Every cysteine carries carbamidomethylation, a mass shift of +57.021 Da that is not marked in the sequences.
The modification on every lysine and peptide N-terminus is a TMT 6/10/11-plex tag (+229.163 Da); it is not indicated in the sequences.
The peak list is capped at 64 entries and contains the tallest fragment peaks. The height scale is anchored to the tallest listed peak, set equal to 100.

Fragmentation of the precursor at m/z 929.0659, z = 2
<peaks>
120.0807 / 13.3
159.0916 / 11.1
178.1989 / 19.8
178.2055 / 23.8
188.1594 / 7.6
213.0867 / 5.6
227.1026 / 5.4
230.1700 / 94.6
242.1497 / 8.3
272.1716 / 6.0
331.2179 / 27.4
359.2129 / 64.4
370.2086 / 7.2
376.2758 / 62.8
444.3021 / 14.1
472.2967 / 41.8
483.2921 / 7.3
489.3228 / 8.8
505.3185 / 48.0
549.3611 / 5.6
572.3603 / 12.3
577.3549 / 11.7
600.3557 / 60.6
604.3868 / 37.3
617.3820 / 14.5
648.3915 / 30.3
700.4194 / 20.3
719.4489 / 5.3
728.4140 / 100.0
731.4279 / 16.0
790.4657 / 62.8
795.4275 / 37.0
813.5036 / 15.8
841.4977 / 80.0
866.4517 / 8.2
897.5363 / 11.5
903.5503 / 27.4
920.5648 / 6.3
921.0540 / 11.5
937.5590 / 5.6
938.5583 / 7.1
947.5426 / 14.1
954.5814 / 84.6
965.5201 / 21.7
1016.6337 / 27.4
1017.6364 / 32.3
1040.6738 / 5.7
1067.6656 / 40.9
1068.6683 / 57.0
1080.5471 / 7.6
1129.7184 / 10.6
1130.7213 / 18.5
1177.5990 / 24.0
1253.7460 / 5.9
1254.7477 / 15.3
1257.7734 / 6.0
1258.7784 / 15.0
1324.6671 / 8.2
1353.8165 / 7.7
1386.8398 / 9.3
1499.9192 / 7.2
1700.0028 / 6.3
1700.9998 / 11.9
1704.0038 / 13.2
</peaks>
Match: ELQQILIWVEK
Match confidence: almost certain, 99%
Could also be: -
PTMs: only the fixed ones; Calculated monoisotopic mass: 1856.1177 Da; Intensity explained: 67%; From protein: Cytochrome P450 4A14 (Cyp4a14, O35728); Residues: 68-78; Taxon: Mus musculus; Residues the ladder does not order: none
Ions assigned:
| m/z | ion |
|---|---|
| 376.2758 | y1 |
| 505.3185 | y2 |
| 604.3868 | y3 |
| 790.4657 | y4 |
| 903.5503 | y5 |
| 1016.6337 | y6 |
| 1129.7184 | y7 |
| 1257.7734 | y8 |
| 359.2129 | b1 |
| 472.2967 | b2 |
| 600.3557 | b3 |
| 728.4140 | b4 |
| 841.4977 | b5 |
| 954.5814 | b6 |
| 1067.6656 | b7 |
| 1253.7460 | b8 |
| 937.5590 | b6-NH3 |
| 331.2179 | a1 |
| 444.3021 | a2 |
| 572.3603 | a3 |
| 700.4194 | a4 |
| 813.5036 | a5 |
| 242.1497 | LQ internal |
| 370.2086 | LQQ internal |
| 483.2921 | LQQI internal |
| 159.0916 | Imm-W |
| 230.1700 | tag ion |
| 1017.6364 | y6 M+1 |

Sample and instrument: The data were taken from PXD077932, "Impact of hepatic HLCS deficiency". Organism of origin: Mus musculus. Sample details: run type: fraction series; material: liver; genotype: Hlcs floxed; time: 24 h fasted; tmt mix: eGFP-injected control and iCre-injected Hlcs liver knockout; fraction: 12. The proteins were cleaved with trypsin. Precursors were fragmented using HCD; instrument: Orbitrap Fusion Lumos.